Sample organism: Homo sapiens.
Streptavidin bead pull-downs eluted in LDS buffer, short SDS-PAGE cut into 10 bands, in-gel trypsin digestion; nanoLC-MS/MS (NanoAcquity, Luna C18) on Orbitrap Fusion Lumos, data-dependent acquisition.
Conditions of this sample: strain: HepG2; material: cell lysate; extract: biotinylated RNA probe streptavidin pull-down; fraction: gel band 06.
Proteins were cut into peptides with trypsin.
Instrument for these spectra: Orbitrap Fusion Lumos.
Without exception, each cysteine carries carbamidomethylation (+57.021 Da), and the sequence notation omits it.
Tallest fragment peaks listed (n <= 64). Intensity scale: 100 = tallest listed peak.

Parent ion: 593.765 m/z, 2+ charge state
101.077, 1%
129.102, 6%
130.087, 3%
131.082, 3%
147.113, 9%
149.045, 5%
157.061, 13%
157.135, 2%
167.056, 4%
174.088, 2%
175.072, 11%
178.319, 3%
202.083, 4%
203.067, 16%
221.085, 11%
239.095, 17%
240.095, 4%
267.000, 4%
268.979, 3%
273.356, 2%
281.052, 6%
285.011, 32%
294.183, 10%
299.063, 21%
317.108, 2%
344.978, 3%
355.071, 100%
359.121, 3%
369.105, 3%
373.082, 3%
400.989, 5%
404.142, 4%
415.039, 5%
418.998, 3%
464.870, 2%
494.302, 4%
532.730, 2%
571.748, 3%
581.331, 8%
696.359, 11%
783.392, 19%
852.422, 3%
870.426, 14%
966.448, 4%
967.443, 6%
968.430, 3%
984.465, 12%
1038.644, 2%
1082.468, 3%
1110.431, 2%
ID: SDNSSDSSLFK (0.99)
PTMs: none; Molecular formula: C48H75N13O22; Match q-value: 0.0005; Protein match: TATA box-binding protein-associated factor RNA polymerase I subunit D (TAF1D, Q9H5J8); Measured neutral mass: 1185.515 Da; Residues whose order the peaks leave open: S1-D2, S8-L9
Peak labels:
129.10 y1-H2O
130.09 y1-NH3
147.11 y1
175.07 a2
203.07 b2
294.18 y2
317.11 b3
404.14 b4
494.30 y4
581.33 y5
696.36 y6
783.39 y7
852.42 y8-H2O
870.43 y8
966.45 y9-H2O
967.44 y9-NH3
984.47 y9
1082.47 y10-NH3